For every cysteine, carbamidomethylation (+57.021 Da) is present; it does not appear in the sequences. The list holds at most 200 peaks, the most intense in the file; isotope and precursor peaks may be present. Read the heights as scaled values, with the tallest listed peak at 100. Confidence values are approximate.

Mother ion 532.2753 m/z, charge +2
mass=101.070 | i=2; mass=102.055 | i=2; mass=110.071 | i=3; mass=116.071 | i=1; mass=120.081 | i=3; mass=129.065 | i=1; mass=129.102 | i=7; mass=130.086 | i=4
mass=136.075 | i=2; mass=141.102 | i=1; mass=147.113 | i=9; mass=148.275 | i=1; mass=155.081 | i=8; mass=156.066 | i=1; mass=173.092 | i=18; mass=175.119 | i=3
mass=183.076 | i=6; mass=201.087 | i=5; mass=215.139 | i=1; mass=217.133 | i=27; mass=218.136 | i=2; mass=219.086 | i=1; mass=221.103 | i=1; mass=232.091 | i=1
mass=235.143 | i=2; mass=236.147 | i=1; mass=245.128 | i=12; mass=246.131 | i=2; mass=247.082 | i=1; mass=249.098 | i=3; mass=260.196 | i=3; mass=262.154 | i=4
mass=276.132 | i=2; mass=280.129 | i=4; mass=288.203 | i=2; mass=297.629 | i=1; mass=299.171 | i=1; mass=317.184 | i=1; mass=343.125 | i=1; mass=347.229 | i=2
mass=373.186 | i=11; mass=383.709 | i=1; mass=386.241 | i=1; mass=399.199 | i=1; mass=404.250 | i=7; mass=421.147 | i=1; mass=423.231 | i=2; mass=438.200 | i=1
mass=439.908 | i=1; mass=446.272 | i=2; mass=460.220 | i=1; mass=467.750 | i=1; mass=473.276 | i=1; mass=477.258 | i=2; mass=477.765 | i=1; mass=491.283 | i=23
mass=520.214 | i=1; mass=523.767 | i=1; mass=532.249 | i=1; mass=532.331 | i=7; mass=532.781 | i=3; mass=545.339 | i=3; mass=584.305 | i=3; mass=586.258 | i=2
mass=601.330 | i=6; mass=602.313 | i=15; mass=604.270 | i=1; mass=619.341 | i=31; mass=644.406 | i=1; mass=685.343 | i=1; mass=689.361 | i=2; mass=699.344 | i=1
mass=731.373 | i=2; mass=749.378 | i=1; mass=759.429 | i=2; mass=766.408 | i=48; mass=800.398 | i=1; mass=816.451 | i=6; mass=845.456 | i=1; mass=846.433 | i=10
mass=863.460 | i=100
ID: EAPFQSGSLK
Probability correct: 99%
Modified residues: none
Intensity explained: 81%
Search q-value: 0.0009
Precursor neutral mass: 1062.536 Da
Assigned peaks:
  101.070 Imm-Q
  102.055 a1
  120.081 Imm-F
  129.102 y1-18
  130.086 y1-17
  147.113 y1
  173.092 a2
  183.076 b2-18
  201.087 b2
  217.133 int. PF-28
  218.136 int. PF-28 iso1
  232.091 int. SGS
  245.128 int. PF
  246.131 int. PF iso1
  260.196 y2
  276.132 int. FQ
  280.129 b3-18
  347.229 y3
  373.186 int. PFQ
  383.709 y7^2
  386.241 y4-18
  404.250 y4
  423.231 y8-18^2
  460.220 int. PFQS
  467.750 y9^2
  473.276 y5-18
  491.283 y5
  601.330 y6-18
  602.313 y6-17
  604.270 int. PFQSGS
  619.341 y6
  749.378 y7-17
  766.408 y7
  845.456 y8-18
  846.433 y8-17
  863.460 y8

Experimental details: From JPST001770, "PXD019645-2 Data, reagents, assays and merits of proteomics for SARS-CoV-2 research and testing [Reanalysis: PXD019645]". enzyme=trypsin. Instrument | Orbitrap Fusion Lumos.